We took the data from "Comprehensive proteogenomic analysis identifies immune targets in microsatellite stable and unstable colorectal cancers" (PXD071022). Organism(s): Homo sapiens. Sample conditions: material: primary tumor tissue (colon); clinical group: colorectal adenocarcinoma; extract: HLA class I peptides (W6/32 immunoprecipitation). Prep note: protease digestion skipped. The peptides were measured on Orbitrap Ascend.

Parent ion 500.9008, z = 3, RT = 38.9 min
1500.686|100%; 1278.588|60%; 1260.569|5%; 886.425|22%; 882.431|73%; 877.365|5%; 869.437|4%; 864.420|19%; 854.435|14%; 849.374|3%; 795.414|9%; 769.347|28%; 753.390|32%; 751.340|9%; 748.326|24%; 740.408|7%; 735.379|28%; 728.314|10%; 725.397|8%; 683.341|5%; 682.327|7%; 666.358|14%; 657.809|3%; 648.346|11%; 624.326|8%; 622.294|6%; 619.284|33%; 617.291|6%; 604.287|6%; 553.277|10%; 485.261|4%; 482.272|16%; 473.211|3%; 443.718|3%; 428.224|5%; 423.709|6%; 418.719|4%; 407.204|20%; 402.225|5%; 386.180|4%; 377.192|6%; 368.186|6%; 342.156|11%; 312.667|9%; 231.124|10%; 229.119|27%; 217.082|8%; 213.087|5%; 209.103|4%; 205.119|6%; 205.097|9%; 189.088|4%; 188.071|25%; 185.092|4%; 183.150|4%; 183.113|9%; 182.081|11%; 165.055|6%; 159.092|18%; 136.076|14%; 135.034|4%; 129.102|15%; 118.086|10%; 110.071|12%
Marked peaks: 205.10 [y1] | 342.16 [y2] | 624.33 [y5] | 312.67 [y5++] | 407.20 [b3] | 619.28 [b5] | 748.33 [b6] | 877.37 [b7] | 368.19 [y6-H2O++] | 1278.59 [b11-H2O] | 849.37 [a7] | 1500.69 [precursor] | 110.07 [immonium H] | 136.08 [immonium Y] | 159.09 [immonium W]
Best hit: RSYPDEEGPKHW - confident
PTMs: none | Calculated mass: 1499.6793 Da | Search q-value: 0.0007 | Protein match: Procollagen galactosyltransferase 1 (COLGALT1, Q8NBJ5) | Protein positions: 124-135 | Organism: Homo sapiens | Precursor neutral mass: 1499.681 Da
Another precursor seems to contribute: LPRDPSSEV [z=2] - 118.09 [y1] | 482.27 [b4] | 666.36 [b6] | 753.39 [b7] | 882.43 [b8] | 886.43 [y8]